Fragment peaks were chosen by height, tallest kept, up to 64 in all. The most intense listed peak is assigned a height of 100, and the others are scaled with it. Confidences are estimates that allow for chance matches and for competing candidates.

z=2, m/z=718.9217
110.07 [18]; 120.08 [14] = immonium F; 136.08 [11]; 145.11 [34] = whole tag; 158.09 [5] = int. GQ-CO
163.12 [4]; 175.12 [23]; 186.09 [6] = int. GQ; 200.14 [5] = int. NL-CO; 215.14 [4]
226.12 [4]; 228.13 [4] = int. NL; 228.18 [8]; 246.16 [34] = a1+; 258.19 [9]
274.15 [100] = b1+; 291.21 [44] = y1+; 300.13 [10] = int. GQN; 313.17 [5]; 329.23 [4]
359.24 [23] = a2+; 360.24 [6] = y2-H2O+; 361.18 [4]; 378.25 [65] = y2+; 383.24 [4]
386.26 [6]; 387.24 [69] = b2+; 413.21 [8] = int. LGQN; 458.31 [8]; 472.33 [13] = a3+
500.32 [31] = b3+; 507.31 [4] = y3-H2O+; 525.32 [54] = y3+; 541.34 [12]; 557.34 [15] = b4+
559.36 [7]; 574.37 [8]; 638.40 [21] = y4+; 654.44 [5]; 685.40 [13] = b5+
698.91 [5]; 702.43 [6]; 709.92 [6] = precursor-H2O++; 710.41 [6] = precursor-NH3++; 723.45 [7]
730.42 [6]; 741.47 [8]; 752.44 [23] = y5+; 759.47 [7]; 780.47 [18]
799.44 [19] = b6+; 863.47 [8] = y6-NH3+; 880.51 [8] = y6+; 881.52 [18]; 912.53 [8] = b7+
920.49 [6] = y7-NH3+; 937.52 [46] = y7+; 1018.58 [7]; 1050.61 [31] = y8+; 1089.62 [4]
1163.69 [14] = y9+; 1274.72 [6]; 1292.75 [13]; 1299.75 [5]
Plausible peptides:
* (+144.10)-EILGQNLFSK(+144.10)	secure
Precursor mass error: +0.7 ppm
Explained intensity: 75%
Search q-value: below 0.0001
Protein: Protein HTATIP2 (Htatip2, Q9Z2G9)
Taxon: Mus musculus
Observed mass: 1435.829 Da
Residues the ladder does not order: none

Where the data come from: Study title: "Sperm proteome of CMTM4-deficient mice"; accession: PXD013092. Sample species: Mus musculus. Sample conditions: material: sperm; itraq mix: Cmtm4 knockout and wild type. The digesting enzyme was trypsin. The instrument was Q Exactive.